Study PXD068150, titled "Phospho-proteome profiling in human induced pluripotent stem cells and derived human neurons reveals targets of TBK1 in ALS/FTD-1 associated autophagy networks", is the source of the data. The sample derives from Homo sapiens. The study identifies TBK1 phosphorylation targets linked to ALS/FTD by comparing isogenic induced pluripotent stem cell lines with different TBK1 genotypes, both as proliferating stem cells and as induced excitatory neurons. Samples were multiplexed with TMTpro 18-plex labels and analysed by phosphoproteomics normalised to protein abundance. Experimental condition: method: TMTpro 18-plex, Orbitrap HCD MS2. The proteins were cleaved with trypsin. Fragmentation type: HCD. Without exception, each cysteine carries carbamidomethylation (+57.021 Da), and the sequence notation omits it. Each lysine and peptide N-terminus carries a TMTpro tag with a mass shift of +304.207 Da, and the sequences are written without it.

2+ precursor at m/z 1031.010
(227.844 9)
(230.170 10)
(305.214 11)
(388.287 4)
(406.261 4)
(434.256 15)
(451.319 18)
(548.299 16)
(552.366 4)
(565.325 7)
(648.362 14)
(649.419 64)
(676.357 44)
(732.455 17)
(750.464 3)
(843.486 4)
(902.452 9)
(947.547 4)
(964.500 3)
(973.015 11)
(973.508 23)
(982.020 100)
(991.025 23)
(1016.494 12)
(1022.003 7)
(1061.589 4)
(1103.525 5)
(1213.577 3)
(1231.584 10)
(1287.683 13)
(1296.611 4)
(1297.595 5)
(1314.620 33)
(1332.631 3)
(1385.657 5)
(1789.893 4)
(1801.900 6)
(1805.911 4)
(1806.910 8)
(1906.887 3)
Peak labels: tag ion = 305.214, a1 = 406.261, b1 = 434.256, y1 = 451.319, b2 = 548.299, y2 = 552.366, a3 = 648.362, y3 = 649.419, b3 = 676.357, y4-H3PO4 = 732.455, b5 = 902.452, y6-H3PO4 = 947.547, prec-H3PO4(2+) = 982.020, b6 = 1016.494, prec-H2O(2+) = 1022.003, y7-H3PO4 = 1061.589, b7 = 1103.525, b8-H2O = 1213.577, b8 = 1231.584, y9-H3PO4 = 1287.683, b9-H3PO4 = 1314.620, y9 = 1385.657
Peptide call: ENQPENSQT(ph)PTK
Confidence: firm, 99%
Other candidates: none in contention
Elemental formula: C71[13C]14H140N19[15N]4O33P
Calculated monoisotopic mass: 2060.0073 Da
Intensity explained: 75%
From protein: Cell division cycle protein 20 homolog (CDC20, Q12834)
Residues: 98-109
Neutral mass: 2060.005 Da